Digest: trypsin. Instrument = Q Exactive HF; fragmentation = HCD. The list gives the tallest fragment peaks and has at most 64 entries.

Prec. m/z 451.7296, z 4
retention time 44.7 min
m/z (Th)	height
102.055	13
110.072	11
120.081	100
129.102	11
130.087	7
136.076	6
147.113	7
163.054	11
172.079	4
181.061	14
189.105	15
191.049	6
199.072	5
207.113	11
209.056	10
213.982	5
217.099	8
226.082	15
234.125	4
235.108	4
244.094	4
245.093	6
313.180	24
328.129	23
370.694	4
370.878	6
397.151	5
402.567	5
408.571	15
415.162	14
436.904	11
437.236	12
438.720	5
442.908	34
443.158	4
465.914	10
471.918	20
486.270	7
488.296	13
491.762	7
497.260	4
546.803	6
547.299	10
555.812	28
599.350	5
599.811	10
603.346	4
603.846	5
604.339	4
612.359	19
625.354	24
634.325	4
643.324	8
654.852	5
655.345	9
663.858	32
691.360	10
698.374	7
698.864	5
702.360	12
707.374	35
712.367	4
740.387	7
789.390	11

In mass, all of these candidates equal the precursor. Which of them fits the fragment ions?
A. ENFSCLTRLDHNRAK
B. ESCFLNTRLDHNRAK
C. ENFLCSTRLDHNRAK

It is A, ENFSCLTRLDHNRAK. Matched b and y ions stand at 15 for A, 8 for B and 11 for C.

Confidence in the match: 99%
Marked peaks: 102.06: a1; 110.07: imm H; 120.08: imm F; 129.10: y1-H2O; 130.09: y1-NH3; 147.11: y1; 163.05: int. SC-CO; 189.11: int. CL-CO; 191.05: int. SC; 207.11: int. FS-CO; 217.10: int. CL; 226.08: b2-H2O; 235.11: int. FS; 244.09: b2; 313.18: y5^2; 370.69: y6^2; 370.88: y9^3; 408.57: y10^3; 442.91: y11^3; 471.92: y12^3; 486.27: int. TRLD; 488.30: y4; 546.80: y9-H2O^2; 547.30: y9-NH3^2; 555.81: y9^2; 603.35: y10-H2O^2; 603.85: y10-NH3^2; 612.36: y10^2; 625.35: y5; 654.85: y11-H2O^2; 655.35: y11-NH3^2; 663.86: y11^2; 698.37: y12-H2O^2; 698.86: y12-NH3^2; 707.37: y12^2; 740.39: y6